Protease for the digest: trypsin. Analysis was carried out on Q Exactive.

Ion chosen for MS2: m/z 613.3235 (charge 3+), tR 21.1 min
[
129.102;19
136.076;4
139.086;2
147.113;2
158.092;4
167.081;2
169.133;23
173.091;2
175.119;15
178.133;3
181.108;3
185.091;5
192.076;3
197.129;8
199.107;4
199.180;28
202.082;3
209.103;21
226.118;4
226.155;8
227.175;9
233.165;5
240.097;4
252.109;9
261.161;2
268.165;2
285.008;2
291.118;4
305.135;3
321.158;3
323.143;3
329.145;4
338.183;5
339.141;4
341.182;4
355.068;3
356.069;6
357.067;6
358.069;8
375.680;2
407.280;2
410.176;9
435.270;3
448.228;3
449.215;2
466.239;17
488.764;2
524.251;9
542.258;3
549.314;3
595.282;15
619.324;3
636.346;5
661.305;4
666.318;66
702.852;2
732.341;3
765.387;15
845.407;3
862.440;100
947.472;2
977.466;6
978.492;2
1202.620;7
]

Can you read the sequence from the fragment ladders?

In neutral form, the 3+ precursor at m/z 613.3235 has a mass of 1836.949 Da.

From the C-terminus, the y series, with water plus one proton (19.018) as its origin:
y1 175.119: +156.101 = R
y2 338.183: +163.064 = Y
y3 466.239: +128.056 = Q
y4 595.282: +129.043 = E
y5 666.318: +71.036 = A
y6 765.387: +99.069 = V
y7 862.440: +97.053 = P
y8 977.466: +115.026 = D
y10 1202.620: +225.154 = a gap that fits K + P (order open)
Remainder from the last y ion to MH+: 635.34 = residues not identified by this step

We read the b series from the N-terminus, starting from a proton (1.007):
b2 227.175: +226.168 = tentatively L/I + L/I
b4 435.270: +208.095 = a gap that fits A + H (order open)
b5 549.314: +114.044 = N
b6 636.346: +87.032 = S

Combined: [gap 226.168][gap 208.095]NS[gap 225.154]DPVAEQYR. These steps give only the mass of each gap.

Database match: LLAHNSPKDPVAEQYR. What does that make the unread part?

226.168 Da is LL, whose residues add up to 226.168.
208.095 Da is AH, whose residues add up to 208.096.
225.154 Da is PK, whose residues add up to 225.148.
The peptide's calculated mass is 1836.948 Da.

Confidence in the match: confident, 99%
Fragment assignments: {"862.440": "y7", "666.318": "y5", "199.180": "a2", "169.133": "internal-PV-28", "209.103": "internal-AH", "466.239": "y3", "765.387": "y6", "595.282": "y4", "175.119": "y1", "227.175": "b2", "252.109": "internal-HN", "410.176": "internal-AHNS", "226.155": "internal-PK", "197.129": "internal-PV", "1202.620": "y10", "977.466": "y8", "338.183": "y2", "185.091": "internal-SP", "636.346": "b6", "339.141": "internal-HNS", "158.092": "y1-17", "329.145": "internal-AEQ", "136.076": "imm. Y", "341.182": "internal-PKD", "549.314": "b5", "323.143": "internal-AHN", "181.108": "internal-AH-28", "845.407": "y7-17", "202.082": "internal-NS", "448.228": "y3-18", "321.158": "y2-17", "435.270": "b4", "619.324": "b6-17", "268.165": "internal-PVA", "449.215": "y3-17", "488.764": "b9^2+", "167.081": "internal-SP-18"}